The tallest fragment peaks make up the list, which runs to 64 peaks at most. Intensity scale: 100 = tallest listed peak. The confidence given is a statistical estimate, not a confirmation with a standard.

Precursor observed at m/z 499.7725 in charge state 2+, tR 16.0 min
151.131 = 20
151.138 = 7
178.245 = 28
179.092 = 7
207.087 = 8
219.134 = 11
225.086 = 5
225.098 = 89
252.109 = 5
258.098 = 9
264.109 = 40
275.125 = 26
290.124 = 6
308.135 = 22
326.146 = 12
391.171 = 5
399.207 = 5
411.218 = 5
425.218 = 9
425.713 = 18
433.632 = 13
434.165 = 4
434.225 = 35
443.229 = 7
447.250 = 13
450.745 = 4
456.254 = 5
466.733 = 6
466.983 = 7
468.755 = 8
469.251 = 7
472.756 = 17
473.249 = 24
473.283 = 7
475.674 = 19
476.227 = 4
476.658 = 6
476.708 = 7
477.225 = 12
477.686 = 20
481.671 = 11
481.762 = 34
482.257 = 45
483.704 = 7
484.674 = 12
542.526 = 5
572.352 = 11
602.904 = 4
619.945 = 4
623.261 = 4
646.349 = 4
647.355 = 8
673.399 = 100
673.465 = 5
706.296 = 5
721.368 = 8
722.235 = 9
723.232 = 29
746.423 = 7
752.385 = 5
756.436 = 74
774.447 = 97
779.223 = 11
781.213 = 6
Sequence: SHTTVRNAL - 0.99
Modified residues: none; Theoretical neutral mass: 997.5305 Da; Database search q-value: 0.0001; Protein match: DNA-binding protein SATB1 (SATB1, Q01826); Protein positions: 185-193; Stretches of unproven order: R6-A8
What each peak is:
151.131 = 20 ?
151.138 = 7 ?
178.245 = 28 ?
179.092 = 7 ?
207.087 = 8 b2-18
219.134 = 11 ?
225.086 = 5 ?
225.098 = 89 b2
252.109 = 5 ?
258.098 = 9 ?
264.109 = 40 ?
275.125 = 26 ?
290.124 = 6 ?
308.135 = 22 b3-18
326.146 = 12 b3
391.171 = 5 ?
399.207 = 5 ?
411.218 = 5 ?
425.218 = 9 b8-18^2
425.713 = 18 b8-17^2
433.632 = 13 ?
434.165 = 4 ?
434.225 = 35 b8^2
443.229 = 7 ?
447.250 = 13 y8-18^2
450.745 = 4 ?
456.254 = 5 y8^2
466.733 = 6 ?
466.983 = 7 ?
468.755 = 8 ?
469.251 = 7 ?
472.756 = 17 ?
473.249 = 24 ?
473.283 = 7 y4
475.674 = 19 ?
476.227 = 4 ?
476.658 = 6 ?
476.708 = 7 ?
477.225 = 12 ?
477.686 = 20 ?
481.671 = 11 ?
481.762 = 34 ?
482.257 = 45 ?
483.704 = 7 ?
484.674 = 12 ?
542.526 = 5 ?
572.352 = 11 y5
602.904 = 4 ?
619.945 = 4 ?
623.261 = 4 ?
646.349 = 4 ?
647.355 = 8 ?
673.399 = 100 y6
673.465 = 5 ?
706.296 = 5 ?
721.368 = 8 ?
722.235 = 9 ?
723.232 = 29 ?
746.423 = 7 ?
752.385 = 5 ?
756.436 = 74 y7-18
774.447 = 97 y7
779.223 = 11 ?
781.213 = 6 ?

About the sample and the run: Species: Homo sapiens. Immunopeptidome study searching for HLA class I ligands derived from upstream open reading frames (uORFs) in malignant and benign tissues to find tumor-associated antigens. This deposit holds only benign CD34-enriched hematopoietic progenitor cells from five donors, each measured in 3 to 5 technical replicate injections. Conditions of this sample: material: CD34-enriched hematopoietic progenitor cells from mobilized blood; clinical group: benign (no hematological malignancy); extract: HLA class I peptides (W6/32 immunoaffinity); method: nano-LC-MS/MS, Orbitrap Fusion Lumos, CID, positive. Enzyme: none (no digestion step). The method of fragmentation was CID.